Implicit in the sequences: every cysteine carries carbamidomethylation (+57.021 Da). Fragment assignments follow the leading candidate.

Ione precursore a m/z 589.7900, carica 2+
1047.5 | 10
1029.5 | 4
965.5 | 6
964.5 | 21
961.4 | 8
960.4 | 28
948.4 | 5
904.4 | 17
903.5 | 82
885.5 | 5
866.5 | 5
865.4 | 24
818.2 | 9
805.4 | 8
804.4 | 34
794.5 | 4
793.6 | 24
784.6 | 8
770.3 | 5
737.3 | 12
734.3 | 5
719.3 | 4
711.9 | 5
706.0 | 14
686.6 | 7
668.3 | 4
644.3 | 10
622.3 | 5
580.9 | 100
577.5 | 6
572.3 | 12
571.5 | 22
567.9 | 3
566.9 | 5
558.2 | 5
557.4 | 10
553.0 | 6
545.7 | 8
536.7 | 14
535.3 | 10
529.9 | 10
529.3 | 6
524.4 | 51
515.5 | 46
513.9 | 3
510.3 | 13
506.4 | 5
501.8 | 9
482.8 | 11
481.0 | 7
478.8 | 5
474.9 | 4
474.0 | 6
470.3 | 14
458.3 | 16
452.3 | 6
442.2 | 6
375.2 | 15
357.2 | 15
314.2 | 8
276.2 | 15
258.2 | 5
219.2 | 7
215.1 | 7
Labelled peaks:
ion	m/z
precursor-H2O 2+	580.9
b8	903.5
b10 2+	524.4
b10-H2O 2+	515.5
b7	804.4
b9	960.4
y8	865.4
y9	964.5
b8 isotope	904.4
y3	276.2
y4	375.2
y4-H2O	357.2
y7	737.3
y9 2+	482.8
y5	535.3
b6	644.3
b5	557.4
b10	1047.5
b7 isotope	805.4
b3	314.2
b9 isotope	961.4
y2	219.2
b2	215.1
a5	529.3
y9 isotope	965.5
b4	442.2
y3-H2O	258.2
y6	622.3
b8-H2O	885.5
y8 isotope	866.5
y7-H2O	719.3
b10-H2O	1029.5
Candidate peptides:
1. VDVKDSCVGSL | 0.99
Modified residues: only the fixed ones; Molecular formula: C48H83N13O19S; Explained intensity: 69%; Cleavages seen: 9 of 10; Protein match: Complement C3 (C3, P01024); Protein positions: 553-563

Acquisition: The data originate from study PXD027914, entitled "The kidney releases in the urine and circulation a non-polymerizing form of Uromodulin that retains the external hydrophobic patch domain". Sample from Homo sapiens. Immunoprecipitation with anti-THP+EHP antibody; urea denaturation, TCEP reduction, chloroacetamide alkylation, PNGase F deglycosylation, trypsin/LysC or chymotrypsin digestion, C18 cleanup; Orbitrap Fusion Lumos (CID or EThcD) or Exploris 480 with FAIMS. Sample details: method: Orbitrap Fusion Lumos, chymotrypsin digest, CID. Peptides were generated by digestion with chymotrypsin. The method of fragmentation was CID. Fragments were measured at unit resolution, so match them within 0.5 m/z.